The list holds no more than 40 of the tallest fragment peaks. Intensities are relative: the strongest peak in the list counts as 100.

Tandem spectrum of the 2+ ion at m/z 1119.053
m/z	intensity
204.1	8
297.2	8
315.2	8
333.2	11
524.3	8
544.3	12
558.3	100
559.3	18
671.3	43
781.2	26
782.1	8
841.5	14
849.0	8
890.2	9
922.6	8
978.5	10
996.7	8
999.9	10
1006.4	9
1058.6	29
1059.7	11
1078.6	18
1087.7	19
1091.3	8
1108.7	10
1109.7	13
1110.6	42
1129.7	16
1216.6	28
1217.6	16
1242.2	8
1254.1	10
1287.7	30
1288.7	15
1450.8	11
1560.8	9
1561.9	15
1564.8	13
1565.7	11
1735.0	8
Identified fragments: {"y5": 558.3, "y6": 671.3, "y13": 1287.7, "y10": 1058.6, "y12": 1216.6, "y5 isotope": 559.3, "y11": 1129.7, "y12 isotope": 1217.6, "y13 isotope": 1288.7, "y8": 841.5, "y15": 1564.8, "y3": 333.2, "y10 isotope": 1059.7, "y14": 1450.8, "y15 isotope": 1565.7, "b11": 1108.7, "y17": 1735.0, "a9": 922.6, "b3": 315.2, "b3-H2O": 297.2}
What it could be:
1. NSISTGINYASAGC(+57.02)GILPQTGR: 99%
Elemental formula: C93H153N29O33S
Calculated monoisotopic mass: 2236.0906 Da
Explained intensity: 61%
Observed mass: 2236.091 Da
Stretches of unproven order: N1-I3, S4-T5, G6-I7, G13-C14, G15-I16, P18-Q19, T20-R22

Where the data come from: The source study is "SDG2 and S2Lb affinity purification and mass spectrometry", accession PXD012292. The sample derives from Arabidopsis thaliana. The sample: material: seedlings; time: 10 days old. The digesting enzyme was trypsin. Analysis was carried out on Orbitrap Fusion. Low-resolution MS/MS; allow 0.5 m/z on fragment masses.